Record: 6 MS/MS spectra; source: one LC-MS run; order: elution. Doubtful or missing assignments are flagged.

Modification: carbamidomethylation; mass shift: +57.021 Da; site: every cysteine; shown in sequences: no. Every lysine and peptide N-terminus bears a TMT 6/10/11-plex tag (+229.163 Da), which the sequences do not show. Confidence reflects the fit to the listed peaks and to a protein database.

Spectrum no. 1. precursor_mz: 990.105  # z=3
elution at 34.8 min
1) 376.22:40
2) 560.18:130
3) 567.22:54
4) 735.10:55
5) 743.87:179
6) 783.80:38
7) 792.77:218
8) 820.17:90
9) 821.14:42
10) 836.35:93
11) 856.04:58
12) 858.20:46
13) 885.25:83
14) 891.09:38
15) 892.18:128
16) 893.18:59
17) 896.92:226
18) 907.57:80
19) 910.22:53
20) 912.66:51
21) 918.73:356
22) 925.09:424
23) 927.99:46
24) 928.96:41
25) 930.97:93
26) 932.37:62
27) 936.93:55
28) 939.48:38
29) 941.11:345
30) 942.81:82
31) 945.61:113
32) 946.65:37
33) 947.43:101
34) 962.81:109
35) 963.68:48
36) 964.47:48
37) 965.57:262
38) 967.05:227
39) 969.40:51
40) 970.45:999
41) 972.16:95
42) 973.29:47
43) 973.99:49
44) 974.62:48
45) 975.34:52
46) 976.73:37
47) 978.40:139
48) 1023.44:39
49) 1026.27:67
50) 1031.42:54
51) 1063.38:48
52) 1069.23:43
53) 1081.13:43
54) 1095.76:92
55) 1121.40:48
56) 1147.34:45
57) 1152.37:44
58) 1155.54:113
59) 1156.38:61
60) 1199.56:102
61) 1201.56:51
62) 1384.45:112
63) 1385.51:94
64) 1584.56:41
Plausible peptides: {"HEAPSS[Phospho]PLAGQPCGDDQNAS[Phospho]PSK": "80%", "HEAPS[Phospho]SPLAGQPCGDDQNAS[Phospho]PSK": "20%"}
Too few site-determining ions to place the modification firmly.
What each peak is under the best match: 560.18 (y3), 567.22 (b3), 743.87 (y12-H3PO4^2+), 792.77 (y12^2+), 836.35 (y14-H3PO4^2+), 885.25 (y14^2+), 907.57 (b15^2+), 918.73 (b6), 1023.44 (y7-NH3), 1026.27 (y17^2+), 1121.40 (b19^2+), 1155.54 (y8), 1199.56 (b9), 1201.56 (y20^2+), 1384.45 (b11), 1385.51 (b11 13C), 1584.56 (y12)

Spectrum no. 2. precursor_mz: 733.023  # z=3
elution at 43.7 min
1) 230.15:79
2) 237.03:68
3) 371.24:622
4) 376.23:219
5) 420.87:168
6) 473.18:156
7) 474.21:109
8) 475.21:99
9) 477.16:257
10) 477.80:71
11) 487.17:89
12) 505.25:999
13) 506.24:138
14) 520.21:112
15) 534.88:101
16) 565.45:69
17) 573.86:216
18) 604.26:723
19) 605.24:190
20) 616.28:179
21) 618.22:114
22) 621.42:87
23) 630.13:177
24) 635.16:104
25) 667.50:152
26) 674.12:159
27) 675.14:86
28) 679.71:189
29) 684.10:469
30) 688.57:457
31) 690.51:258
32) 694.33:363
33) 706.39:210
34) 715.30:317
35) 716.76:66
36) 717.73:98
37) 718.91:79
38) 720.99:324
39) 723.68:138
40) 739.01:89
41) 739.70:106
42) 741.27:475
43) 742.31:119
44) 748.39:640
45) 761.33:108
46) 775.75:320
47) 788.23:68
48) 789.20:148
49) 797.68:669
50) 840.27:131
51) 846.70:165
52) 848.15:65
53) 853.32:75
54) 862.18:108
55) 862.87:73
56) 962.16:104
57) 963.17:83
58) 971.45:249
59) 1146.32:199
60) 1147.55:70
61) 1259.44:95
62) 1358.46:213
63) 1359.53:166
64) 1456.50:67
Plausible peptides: {"SENNSSNS[Phospho]DIVHVEK": "85%", "SENNSS[Phospho]NSDIVHVEK": "10%"}
Too few site-determining ions to place the modification firmly.
What each peak is under the best match: 371.24 (y4^2+), 376.23 (y1), 420.87 (y5^2+), 477.16 (y6^2+), 487.17 (y2-H2O), 505.25 (y2), 506.24 (y2 13C), 534.88 (y7^2+), 565.45 (b8^2+), 573.86 (b9-H3PO4^2+), 604.26 (y3), 605.24 (y3 13C), 618.22 (y8^2+), 630.13 (b10-H3PO4^2+), 674.12 (b4), 675.14 (b4 13C), 679.71 (b11-H3PO4^2+ or b10^2+), 741.27 (y4), 742.31 (y4 13C), 748.39 (b12-H3PO4^2+), 761.33 (b5), 788.23 (b12-H2O^2+), 797.68 (b12^2+ or b13-H3PO4^2+), 840.27 (y5), 846.70 (b13^2+), 848.15 (b6), 862.18 (b14-H3PO4^2+), 1146.32 (b9-H3PO4), 1259.44 (b10-H3PO4), 1456.50 (b11)

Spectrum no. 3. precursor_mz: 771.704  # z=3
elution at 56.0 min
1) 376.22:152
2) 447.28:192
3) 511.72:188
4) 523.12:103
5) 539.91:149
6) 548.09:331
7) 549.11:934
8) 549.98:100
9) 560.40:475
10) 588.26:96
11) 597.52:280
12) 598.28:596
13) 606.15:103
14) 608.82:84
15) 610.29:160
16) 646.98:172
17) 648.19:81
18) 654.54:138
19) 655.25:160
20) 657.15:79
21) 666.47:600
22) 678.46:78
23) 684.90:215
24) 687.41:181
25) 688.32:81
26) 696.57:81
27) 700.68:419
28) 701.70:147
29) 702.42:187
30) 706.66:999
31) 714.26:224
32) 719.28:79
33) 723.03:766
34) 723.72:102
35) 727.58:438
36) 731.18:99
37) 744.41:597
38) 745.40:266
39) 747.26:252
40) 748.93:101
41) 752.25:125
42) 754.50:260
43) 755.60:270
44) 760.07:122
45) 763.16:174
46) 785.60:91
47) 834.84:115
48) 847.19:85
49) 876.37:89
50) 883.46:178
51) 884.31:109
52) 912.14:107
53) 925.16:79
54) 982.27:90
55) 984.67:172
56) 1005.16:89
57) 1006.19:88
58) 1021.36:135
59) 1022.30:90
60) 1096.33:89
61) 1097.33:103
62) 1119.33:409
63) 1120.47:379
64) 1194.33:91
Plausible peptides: {"SHSS[Phospho]PSLNPDAS[Phospho]PVTAK": "50%", "SHS[Phospho]SPSLNPDAS[Phospho]PVTAK": "20%", "S[Phospho]HSSPSLNPDAS[Phospho]PVTAK": "15%", "SHSSPS[Phospho]LNPDAS[Phospho]PVTAK": "10%"}
Too few site-determining ions to place the modification firmly.
What each peak is under the best match: 376.22 (y1), 447.28 (y2), 523.12 (b3-H2O), 548.09 (y3), 549.11 (y8^2+), 560.40 (b8^2+), 598.28 (y9^2+), 608.82 (b9^2+), 610.29 (b4-H3PO4), 657.15 (b10-H2O^2+), 666.47 (b10^2+ or y16^3+), 744.41 (y5), 745.40 (y5 13C), 754.50 (y13-H3PO4^2+ or y12^2+), 785.60 (b12^2+), 883.46 (b14^2+), 982.27 (y7), 1021.36 (b8-H3PO4), 1022.30 (b8-H3PO4 13C), 1097.33 (y8), 1119.33 (b8), 1194.33 (y9)

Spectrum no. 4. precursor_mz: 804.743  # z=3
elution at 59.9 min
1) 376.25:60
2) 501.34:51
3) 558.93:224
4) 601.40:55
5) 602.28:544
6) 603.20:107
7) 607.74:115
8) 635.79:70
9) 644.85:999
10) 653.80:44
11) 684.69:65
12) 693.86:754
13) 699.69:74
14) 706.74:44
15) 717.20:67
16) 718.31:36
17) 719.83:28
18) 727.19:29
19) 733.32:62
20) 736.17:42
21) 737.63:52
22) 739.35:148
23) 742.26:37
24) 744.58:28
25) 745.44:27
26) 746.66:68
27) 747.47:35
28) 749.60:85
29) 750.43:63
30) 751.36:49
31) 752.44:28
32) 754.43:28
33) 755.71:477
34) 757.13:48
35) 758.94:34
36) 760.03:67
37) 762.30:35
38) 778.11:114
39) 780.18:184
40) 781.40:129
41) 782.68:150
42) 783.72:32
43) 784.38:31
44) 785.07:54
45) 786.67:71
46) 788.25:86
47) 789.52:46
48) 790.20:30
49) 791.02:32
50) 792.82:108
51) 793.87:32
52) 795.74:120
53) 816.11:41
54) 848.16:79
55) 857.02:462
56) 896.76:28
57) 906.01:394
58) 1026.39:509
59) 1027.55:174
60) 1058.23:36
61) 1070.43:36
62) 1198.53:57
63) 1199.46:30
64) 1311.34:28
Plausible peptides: {"ESEKS[Phospho]DGDPIVDPEK": "65%", "ES[Phospho]EKSDGDPIVDPEK": "30%"}
Too few site-determining ions to place the modification firmly.
What each peak is under the best match: 376.25 (y1), 501.34 (b5-H3PO4^2+), 558.93 (b6-H3PO4^2+), 602.28 (y3), 603.20 (y3 13C), 644.85 (b8-H3PO4^2+), 693.86 (b8^2+), 857.02 (b12-H3PO4^2+), 906.01 (b12^2+), 1026.39 (y7), 1198.53 (y9), 1199.46 (y9 13C)

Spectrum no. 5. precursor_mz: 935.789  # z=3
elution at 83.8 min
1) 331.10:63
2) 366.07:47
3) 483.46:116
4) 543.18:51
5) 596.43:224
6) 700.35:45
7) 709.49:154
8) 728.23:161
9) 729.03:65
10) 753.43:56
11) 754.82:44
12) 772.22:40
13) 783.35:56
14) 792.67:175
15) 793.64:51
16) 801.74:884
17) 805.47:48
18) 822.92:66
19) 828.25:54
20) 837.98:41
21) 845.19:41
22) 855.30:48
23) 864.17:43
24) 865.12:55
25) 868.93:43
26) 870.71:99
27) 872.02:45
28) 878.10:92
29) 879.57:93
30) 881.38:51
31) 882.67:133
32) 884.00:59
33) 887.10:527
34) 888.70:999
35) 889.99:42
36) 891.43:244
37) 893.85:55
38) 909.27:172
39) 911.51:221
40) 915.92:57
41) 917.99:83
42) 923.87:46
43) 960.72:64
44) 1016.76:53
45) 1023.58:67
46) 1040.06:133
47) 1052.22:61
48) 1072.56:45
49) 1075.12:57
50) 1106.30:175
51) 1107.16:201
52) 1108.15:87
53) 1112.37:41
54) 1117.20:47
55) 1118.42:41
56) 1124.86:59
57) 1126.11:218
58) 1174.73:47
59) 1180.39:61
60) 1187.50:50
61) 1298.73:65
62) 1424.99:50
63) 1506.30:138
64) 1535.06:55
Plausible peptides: {"SPWQPPTT[Phospho]PSPEPEPVPEPDRR": "45%", "SPWQPPTTPS[Phospho]PEPEPVPEPDRR": "40%"}
Too few site-determining ions to place the modification firmly.
What each peak is under the best match: 331.10 (y2), 483.46 (y8^2+), 543.18 (y4), 596.43 (y10^2+), 709.49 (y12^2+), 728.23 (b4), 801.74 (y14^2+), 872.02 (b14-H3PO4^2+), 1023.58 (b7)

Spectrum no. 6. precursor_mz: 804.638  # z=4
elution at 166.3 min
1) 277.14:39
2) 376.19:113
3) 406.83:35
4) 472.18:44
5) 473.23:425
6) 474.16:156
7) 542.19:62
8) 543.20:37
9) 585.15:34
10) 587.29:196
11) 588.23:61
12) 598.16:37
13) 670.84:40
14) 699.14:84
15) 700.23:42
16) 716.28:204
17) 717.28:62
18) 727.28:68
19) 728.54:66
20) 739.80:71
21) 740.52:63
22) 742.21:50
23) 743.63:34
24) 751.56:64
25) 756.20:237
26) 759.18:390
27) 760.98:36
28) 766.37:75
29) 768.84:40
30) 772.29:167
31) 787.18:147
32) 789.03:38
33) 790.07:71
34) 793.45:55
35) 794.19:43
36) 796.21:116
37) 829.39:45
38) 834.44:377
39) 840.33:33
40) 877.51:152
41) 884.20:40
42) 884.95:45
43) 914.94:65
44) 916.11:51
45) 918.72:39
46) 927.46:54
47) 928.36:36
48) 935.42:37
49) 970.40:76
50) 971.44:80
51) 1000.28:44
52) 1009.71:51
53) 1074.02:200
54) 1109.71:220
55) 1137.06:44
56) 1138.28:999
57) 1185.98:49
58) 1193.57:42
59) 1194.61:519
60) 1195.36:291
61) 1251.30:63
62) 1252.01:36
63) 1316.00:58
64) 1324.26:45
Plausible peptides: {"S[Phospho]PWSM[Oxidation]DENLMHISYEAGILENPK": "30%", "S[Phospho]PWSMDENLM[Oxidation]HISYEAGILENPK": "25%", "SPWSM[Oxidation]DENLMHIS[Phospho]YEAGILENPK": "25%", "SPWS[Phospho]M[Oxidation]DENLMHISYEAGILENPK": "10%"}
Too few site-determining ions to place the modification firmly.
What each peak is under the best match: 376.19 (y1), 473.23 (y2), 474.16 (y2 13C), 587.29 (y3), 588.23 (y3 13C), 716.28 (y4), 717.28 (y4 13C), 829.39 (y5), 927.46 (b13^2+)

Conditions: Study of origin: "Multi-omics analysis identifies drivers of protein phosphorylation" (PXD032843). Sample species: Mus musculus. The study asks which genetic factors drive protein phosphorylation across genetically diverse mice. Heart, kidney and liver from one male and one female mouse of each of 58 Collaborative Cross strains were profiled for proteins, phosphopeptides and transcripts. Phosphorylation QTL were mapped and mediation analysis identified kinases and other regulators. Each run is a TMT multiplex of many mice. The proteins had been digested by trypsin. Peptide fragmentation: CID. Fragments were measured at unit resolution, so match them within 0.5 m/z.